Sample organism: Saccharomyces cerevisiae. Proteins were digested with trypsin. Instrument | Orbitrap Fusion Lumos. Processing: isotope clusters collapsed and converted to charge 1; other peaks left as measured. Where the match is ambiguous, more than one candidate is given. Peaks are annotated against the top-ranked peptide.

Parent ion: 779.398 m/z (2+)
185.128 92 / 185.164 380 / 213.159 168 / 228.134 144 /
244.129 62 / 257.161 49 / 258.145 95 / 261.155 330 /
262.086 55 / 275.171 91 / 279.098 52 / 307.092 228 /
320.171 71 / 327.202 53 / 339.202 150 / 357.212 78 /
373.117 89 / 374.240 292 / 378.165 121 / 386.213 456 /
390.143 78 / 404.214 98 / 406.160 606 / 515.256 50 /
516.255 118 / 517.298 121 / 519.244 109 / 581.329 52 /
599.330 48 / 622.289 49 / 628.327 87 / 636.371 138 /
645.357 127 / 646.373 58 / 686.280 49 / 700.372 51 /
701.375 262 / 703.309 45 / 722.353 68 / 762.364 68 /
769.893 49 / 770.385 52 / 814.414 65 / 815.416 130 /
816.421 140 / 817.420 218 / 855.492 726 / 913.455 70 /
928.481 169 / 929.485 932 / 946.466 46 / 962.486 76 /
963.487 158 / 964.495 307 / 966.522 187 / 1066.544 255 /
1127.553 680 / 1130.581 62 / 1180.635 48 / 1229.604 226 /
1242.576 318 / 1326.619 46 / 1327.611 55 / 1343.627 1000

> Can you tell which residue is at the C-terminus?
K, that is, lysine.

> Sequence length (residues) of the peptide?
Peptide length = 13 residues.

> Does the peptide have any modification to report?
Modified: yes (oxidation on M5).

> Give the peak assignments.
275.171 y2 +QK
404.214 y3 +E
517.298 y4 +I
645.357 y5 +Q
855.492 y7 +PL
1130.581 y9 +M(ox)Q
185.128 b2 +AL
703.309 b6
257.161 y2-H2O
258.145 y2-NH3
628.327 y5-NH3
966.522 y8-NH3
1180.635 y10-CH4SO
686.280 b6-NH3

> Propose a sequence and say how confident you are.
ALENM(ox)QPLQIEQK, probability 99%

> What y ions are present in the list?
y2, y3, y4, y5, y7 and y9.

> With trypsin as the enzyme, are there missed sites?
Count: 0.

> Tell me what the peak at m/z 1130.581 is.
m/z 1130.581 = y9; the last 9 residues (MQPLQIEQK), charge 1+.